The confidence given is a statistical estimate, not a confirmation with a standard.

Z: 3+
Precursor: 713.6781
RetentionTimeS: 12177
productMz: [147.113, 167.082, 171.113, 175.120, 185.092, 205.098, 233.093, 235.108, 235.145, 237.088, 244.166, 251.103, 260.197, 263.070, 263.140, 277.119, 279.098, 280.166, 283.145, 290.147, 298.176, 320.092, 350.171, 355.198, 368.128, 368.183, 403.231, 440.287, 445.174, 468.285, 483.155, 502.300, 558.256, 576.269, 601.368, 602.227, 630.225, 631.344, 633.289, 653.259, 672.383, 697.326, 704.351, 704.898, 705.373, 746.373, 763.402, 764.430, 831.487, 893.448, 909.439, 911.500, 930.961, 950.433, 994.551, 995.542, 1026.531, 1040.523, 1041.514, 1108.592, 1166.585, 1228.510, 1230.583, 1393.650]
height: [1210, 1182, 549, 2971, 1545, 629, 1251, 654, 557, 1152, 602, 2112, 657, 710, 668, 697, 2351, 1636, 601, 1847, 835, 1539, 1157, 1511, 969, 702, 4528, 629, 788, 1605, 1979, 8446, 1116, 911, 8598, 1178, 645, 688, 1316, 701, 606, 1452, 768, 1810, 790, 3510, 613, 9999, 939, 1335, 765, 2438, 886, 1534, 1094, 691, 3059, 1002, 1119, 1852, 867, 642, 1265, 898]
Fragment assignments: 175.12 y1 +R, 290.15 y2 +D, 403.23 y3 +L, 502.30 y4 +V, 601.37 y5 +V, 764.43 y6 +Y, 911.50 y7 +F, 1026.53 y8 +D, 1230.58 y10 +GM(+15.99), 1393.65 y11 +Y, 697.33 y11++, 930.96 y16++, 279.10 b2 +YD, 576.27 b5 +PSI, 633.29 b6 +G, 746.37 b7 +I, 909.44 b8 +Y, 1166.59 y10-CH4SO, 445.17 b4-H2O, 558.26 b5-H2O, 251.10 a2, 167.08 int PS-H2O, 171.11 int IG, 185.09 int PS, 235.15 int YV-CO, 263.07 int M(+15.99)D, 263.14 int YV, 280.17 int PSI-H2O, 298.18 int PSI, 320.09 int GM(+15.99)D, 355.20 int PSIG, 368.13 int YGM(+15.99), 468.29 int PSIGI, 483.16 int YGM(+15.99)D, 631.34 int PSIGIY
Proposed sequence: YDPSIGIYGM(+15.99)DFYVVLDR
Assignment confidence: 0.99
Competing matches: none
Error: +4.4 ppm | Protein: Large ribosomal subunit protein uL5B (rpl-11.2, Q19162) | Position in protein: 126-143 | Species: Caenorhabditis elegans

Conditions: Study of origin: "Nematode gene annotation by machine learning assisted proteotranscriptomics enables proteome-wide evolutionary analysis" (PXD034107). The specimen is from Caenorhabditis elegans. Proteotranscriptomics study combining RNA sequencing with mass spectrometry proteomics and machine learning quality control to improve gene annotations across many nematode species. Protein extracts from each species were separated by SDS-PAGE and each lane was cut into eight gel slices, which were measured separately. Recorded for this sample: fraction: gel slice 7. Cleaved with trypsin. The measurements used Q Exactive as the mass spectrometer and HCD for fragmentation.